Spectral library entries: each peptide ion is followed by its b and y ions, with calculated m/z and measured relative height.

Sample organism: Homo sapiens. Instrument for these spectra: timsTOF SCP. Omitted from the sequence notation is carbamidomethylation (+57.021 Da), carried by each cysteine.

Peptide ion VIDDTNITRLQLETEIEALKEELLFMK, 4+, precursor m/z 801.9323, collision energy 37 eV
278.153,602 y2
328.187,485 b3
443.214,713 b4
544.261,713 b5
651.390,330 y5
732.413,999 y12^2+
909.475,514 y7
968.521,566 y16^2+
992.515,896 b17^2+
1037.570,735 y8
1150.654,588 y9

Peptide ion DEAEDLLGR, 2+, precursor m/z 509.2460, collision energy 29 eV
245.077,709 b2
345.224,333 y3
458.309,462 y4
573.336,311 y5
702.378,489 y6
773.415,999 y7

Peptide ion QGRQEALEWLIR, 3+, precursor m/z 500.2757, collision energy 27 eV
401.287,824 y3
587.366,517 y4
599.290,517 b5
670.327,307 b6
716.409,999 y5
912.453,359 b8
1098.533,438 b9

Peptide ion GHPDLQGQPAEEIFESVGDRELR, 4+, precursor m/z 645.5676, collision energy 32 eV
407.167,643 b4
520.251,635 b5
648.310,403 b6
660.849,782 y11^2+
705.331,658 b7
725.370,999 y12^2+
745.395,318 y6
825.410,519 y14^2+
833.390,705 b8
873.936,852 y15^2+

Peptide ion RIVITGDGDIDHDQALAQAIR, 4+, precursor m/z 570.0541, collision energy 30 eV
288.203,866 y2
369.261,858 b3
482.345,682 b4
487.299,999 y4
558.336,816 y5
583.393,583 b5
671.420,807 y6
675.860,974 y12^2+
704.347,508 b13^2+
742.457,258 y7
761.884,458 y14^2+
768.376,500 b14^2+
803.895,616 b15^2+
812.462,716 b8
847.908,624 y16^2+
898.432,824 y17^2+
927.489,649 b9

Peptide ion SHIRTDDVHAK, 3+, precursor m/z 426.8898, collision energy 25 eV
413.196,999 b7^2+
454.277,710 y4
462.730,834 b8^2+
527.786,883 y9^2+
569.304,74 y5
684.331,74 y6
825.385,586 b7
924.453,495 b8

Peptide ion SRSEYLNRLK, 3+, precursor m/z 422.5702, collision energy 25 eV
331.172,589 b3
403.748,999 y6^2+
460.215,921 b4
503.757,914 b8^2+
511.785,790 y8^2+
530.341,852 y4
560.299,449 b9^2+
623.278,503 b5
643.425,968 y5
736.362,418 b6

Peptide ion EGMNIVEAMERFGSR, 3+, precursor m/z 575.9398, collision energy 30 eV
311.675,345 y5^2+
319.172,267 y3
432.155,155 b4
441.716,286 y7^2+
466.241,338 y4
477.235,220 y8^2+
541.756,481 y9^2+
545.239,91 b5
591.290,999 y10^2+
647.832,216 y11^2+
704.854,542 y12^2+
770.374,284 y13^2+
798.885,279 y14^2+
953.462,124 y8

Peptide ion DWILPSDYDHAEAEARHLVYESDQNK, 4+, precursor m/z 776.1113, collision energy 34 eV
261.156,178 y2
302.114,999 b2
415.198,486 b3
528.282,322 b4
730.368,366 y12^2+
1110.029,65 b19^2+
1287.578,410 y22^2+

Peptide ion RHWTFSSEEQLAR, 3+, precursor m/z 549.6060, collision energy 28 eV
487.299,160 y4
516.238,985 b8^2+
580.760,756 b9^2+
581.294,354 b4
616.341,999 y5
728.363,618 b5
745.384,222 y6
815.395,395 b6
832.416,555 y7
919.448,437 y8
1167.564,180 y10

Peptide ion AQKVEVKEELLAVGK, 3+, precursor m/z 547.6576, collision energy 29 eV
303.203,270 y3
328.198,977 b3
374.240,408 y4
427.266,335 b4
456.761,890 b8^2+
487.324,831 y5
493.798,635 y9^2+
543.332,999 y10^2+
556.309,460 b5
577.824,722 b10^2+
600.408,766 y6
607.853,977 y11^2+
655.377,547 b6
657.387,824 y12^2+
669.885,284 b12^2+
721.435,700 y13^2+
729.451,569 y7
858.493,707 y8
912.515,605 b8
986.588,321 y9
1338.763,744 b12

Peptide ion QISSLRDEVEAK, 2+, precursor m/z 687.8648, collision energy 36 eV
329.182,754 b3
347.193,679 y3
446.261,646 y4
575.304,476 y5
685.399,455 b6
800.426,245 b7
846.432,584 y7
929.469,380 b8
1028.537,639 b9
1046.548,61 y9
1133.580,401 y10
1157.580,999 b10
1228.617,584 b11